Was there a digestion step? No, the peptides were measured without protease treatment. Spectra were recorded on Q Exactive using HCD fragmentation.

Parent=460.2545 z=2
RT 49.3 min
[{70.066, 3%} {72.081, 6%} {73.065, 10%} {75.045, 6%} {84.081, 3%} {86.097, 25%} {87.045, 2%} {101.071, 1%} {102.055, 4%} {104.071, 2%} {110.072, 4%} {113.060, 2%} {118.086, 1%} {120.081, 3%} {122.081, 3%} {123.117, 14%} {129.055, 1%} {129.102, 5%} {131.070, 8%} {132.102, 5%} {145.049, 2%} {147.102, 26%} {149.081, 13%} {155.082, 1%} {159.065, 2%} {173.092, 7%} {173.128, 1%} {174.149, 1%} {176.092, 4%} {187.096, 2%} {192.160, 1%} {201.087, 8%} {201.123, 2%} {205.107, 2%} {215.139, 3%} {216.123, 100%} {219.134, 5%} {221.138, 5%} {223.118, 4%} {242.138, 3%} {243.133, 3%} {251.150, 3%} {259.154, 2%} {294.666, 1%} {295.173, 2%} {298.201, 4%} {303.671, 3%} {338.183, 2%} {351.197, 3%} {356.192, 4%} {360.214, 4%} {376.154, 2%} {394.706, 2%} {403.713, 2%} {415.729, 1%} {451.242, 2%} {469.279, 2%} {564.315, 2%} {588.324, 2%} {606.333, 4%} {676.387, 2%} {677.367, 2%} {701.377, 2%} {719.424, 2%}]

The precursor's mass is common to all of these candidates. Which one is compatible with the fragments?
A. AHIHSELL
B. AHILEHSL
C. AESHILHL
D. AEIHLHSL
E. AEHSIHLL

Option D.

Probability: 0.99
Annotated peaks: 86.097 [imm. L/I], 102.055 [imm. E], 110.072 [imm. H], 132.102 [y1], 173.092 [a2], 201.087 [b2], 201.123 [y2-H2O], 219.134 [y2], 294.666 [y5-H2O++], 303.671 [y5++], 338.183 [y3-H2O], 356.192 [y3], 360.214 [y6++], 394.706 [b7++], 415.729 [y7-H2O++], 451.242 [precursor-H2O++], 469.279 [y4], 564.315 [b5], 588.324 [y5-H2O], 606.333 [y5], 701.377 [b6], 719.424 [y6]